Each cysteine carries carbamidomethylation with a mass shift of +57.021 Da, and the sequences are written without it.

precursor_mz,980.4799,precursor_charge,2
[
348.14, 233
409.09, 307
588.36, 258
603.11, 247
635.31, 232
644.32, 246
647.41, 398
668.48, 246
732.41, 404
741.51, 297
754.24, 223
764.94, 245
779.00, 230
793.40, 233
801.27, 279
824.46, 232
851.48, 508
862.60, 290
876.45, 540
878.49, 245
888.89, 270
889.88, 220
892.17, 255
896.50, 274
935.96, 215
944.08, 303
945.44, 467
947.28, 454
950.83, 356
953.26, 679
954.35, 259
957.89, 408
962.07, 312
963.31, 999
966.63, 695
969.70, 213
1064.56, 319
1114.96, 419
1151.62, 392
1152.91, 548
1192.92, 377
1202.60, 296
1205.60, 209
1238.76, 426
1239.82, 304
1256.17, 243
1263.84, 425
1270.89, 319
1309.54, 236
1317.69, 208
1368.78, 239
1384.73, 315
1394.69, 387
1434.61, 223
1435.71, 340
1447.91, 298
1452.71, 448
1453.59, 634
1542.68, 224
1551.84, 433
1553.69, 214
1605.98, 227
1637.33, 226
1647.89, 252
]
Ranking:
#1 GFGFVTLSSSDEVSEAISK, 90%
Modified residues: none; Precursor error: -1.0 ppm; Explained intensity: 17%; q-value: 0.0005; Species: Ceratopteris richardii; Order not shown by the fragments: G1-F4, T6-L7, S10-D11, E12-E15, A16-K19
Interpreted peaks: b4 (409.09), y8 (862.60), b9-H2O or y17²⁺ (878.49), b9 (896.50), y10 (1064.56), y11 (1151.62), y12 (1238.76), y12 isotope (1239.82), y14 (1452.71), b15 (1542.68), y15 (1551.84)

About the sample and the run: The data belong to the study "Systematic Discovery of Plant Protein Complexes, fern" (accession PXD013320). organism=Ceratopteris richardii. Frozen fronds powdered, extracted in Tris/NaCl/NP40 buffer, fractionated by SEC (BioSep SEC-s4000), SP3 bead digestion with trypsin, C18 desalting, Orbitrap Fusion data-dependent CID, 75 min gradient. Digestion was done with trypsin. These spectra were measured on Orbitrap Fusion. Fragment masses are of low resolution, good to about 0.5 m/z.